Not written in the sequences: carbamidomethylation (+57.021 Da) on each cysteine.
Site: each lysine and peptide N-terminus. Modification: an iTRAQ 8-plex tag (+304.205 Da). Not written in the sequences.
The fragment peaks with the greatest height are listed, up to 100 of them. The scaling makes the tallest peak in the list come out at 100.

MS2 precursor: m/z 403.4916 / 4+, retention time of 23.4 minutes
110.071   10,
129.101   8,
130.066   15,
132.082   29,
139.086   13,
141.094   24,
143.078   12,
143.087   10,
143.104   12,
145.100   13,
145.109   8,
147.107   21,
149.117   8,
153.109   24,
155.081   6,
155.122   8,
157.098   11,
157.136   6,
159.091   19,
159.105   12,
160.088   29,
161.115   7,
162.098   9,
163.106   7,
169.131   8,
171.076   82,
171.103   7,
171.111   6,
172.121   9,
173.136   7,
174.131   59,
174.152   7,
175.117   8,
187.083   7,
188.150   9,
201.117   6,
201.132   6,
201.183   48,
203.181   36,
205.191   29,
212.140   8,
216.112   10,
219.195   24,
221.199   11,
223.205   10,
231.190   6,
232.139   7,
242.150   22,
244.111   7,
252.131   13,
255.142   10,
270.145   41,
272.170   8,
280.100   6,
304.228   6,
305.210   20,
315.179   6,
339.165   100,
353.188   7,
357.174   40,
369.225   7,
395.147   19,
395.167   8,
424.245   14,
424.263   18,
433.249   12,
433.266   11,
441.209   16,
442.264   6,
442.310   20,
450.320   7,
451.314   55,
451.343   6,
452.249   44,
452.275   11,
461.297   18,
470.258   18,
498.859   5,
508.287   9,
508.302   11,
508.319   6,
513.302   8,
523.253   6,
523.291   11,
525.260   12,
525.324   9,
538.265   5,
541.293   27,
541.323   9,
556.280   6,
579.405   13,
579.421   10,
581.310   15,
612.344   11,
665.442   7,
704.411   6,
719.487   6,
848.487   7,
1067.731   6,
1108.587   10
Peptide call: VVGWSGPVPRPR
Probability correct: 90%
Modifications: only the fixed ones | Monoisotopic mass: 1609.9359 Da | Precursor mass error: +0.8 ppm | Matched intensity: 8% | From protein: Host cell factor 1 (Hcfc1, Q61191) | Protein's organism: Mus musculus | Residues the ladder does not order: V1-V2, G3-W4, S5-V8, P9-R10
Labelled peaks: 159.091 immonium W; 175.117 y1; 255.142 y2-NH3; 272.170 y2; 305.210 cleaved tag; 424.245 y8-H2O++; 433.249 y8++; 508.287 y4-NH3; 525.324 y4; 704.411 y6-NH3; 1108.587 y10

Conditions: Sample: Mus musculus. Sample conditions: material: cultured fibroblast cells; time: 24 h treatment; medium: DMEM with 10% fetal bovine serum; mixed in run: normal NIH-3T3 and Ras-transformed NIH-3T3 cells treated with vehicle (DMSO), geldanamycin, PU-H71 or pochoxime A. The digesting enzyme was trypsin. Instrument for these spectra: TripleTOF 5600.